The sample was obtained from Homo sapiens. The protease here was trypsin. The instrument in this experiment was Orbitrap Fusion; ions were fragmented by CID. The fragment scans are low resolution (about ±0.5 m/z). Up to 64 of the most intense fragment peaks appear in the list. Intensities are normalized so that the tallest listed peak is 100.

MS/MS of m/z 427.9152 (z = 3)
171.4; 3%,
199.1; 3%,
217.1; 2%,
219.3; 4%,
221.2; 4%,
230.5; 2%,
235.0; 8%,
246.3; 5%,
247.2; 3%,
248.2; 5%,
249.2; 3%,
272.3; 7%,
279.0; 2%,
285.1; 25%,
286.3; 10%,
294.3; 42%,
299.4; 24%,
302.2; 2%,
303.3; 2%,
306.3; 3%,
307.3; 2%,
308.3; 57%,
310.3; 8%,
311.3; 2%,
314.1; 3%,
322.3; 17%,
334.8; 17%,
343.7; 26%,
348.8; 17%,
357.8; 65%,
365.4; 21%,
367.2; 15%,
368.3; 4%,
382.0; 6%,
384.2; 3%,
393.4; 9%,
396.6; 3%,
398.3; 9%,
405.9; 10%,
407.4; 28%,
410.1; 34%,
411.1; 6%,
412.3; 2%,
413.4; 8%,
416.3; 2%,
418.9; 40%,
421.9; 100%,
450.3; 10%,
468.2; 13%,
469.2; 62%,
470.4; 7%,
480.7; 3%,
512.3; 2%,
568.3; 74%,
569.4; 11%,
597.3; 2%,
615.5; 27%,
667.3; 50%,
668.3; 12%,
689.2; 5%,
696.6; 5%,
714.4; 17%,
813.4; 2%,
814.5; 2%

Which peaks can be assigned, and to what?
322.3: y2 +FR; 469.2: y3 +F; 568.3: y4 +V; 285.1: y4(2+); 667.3: y5 +V; 367.2: b1 +(+229.16)-H; 468.2: b2 +T; 615.5: b3 +F; 308.3: b3(2+); 714.4: b4 +V; 357.8: b4(2+); 813.4: b5 +V; 407.4: b5(2+); 480.7: b6(2+) +F; 450.3: b2-H2O; 597.3: b3-H2O; 348.8: b4-H2O(2+); 398.3: b5-H2O(2+); 421.9: prec-H2O(3+); 368.3: b1 M+1; 470.4: y3 M+1; 569.4: y4 M+1; 668.3: y5 M+1

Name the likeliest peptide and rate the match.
{"(+229.16)-HTFVVFFR": "99%"}

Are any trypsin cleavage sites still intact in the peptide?
None.